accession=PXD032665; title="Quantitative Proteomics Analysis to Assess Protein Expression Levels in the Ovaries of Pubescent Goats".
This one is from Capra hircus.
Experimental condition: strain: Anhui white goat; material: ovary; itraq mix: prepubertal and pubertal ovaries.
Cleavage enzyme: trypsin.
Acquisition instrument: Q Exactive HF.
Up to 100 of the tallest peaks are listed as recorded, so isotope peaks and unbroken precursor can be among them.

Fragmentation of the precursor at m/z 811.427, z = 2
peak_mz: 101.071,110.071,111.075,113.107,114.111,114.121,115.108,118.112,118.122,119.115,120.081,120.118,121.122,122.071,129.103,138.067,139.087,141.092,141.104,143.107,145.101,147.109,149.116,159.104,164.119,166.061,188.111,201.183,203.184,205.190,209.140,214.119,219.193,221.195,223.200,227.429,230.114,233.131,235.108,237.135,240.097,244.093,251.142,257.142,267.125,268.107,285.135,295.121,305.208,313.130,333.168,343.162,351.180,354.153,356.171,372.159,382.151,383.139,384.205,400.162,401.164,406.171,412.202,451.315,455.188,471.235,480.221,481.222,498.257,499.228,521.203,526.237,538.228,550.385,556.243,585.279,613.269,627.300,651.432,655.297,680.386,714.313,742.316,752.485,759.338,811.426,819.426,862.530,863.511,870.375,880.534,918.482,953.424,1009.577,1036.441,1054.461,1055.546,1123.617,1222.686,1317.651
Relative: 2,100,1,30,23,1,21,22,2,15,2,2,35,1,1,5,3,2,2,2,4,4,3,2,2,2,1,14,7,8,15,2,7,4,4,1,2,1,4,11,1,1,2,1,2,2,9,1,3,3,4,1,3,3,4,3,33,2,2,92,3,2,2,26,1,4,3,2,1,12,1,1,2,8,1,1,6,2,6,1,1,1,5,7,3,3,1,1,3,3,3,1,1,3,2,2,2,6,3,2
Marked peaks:
immonium Q 101.07
immonium H 110.07
immonium H 13C 111.08
reporter 113.11
reporter 114.11
reporter 114.12
reporter 115.11
reporter 118.11
reporter 118.12
reporter 119.12
reporter 120.12
reporter 121.12
internal-HV-CO 209.14
internal-VN 214.12
internal-QT 230.11
a2 235.11
internal-HV 237.14
internal-NE 244.09
internal-FH 285.14
internal-VNE 343.16
internal-HVN 351.18
a3 372.16
b3-H2O 382.15
internal-FHV 384.21
b3 400.16
b3 13C 401.16
y1 451.32
a4 471.24
internal-HVNE 480.22
internal-HVNE 13C 481.22
b4 499.23
y2 550.39
a5 585.28
b5 613.27
y3 651.43
y9(2+) 680.39
b6 742.32
y4 752.49
prec(2+) 811.43
y5-H2O 862.53
y5-NH3 863.51
b7 870.38
y5 880.53
b8-H2O 953.42
y6 1009.58
b9-H2O 1054.46
y7 1123.62
y8 1222.69
First choice: DFHVNEQTTVK(itraq8), probability 99%
Mods: an iTRAQ 8-plex tag on K11 | Elemental formula: C64[13C]7H112N19[15N]O23 | Calculated mass: 1620.8414 Da | Share of listed intensity explained: 80% | Cleavages seen: 9 of 10 | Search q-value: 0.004 | Residues whose order the peaks leave open: D1-F2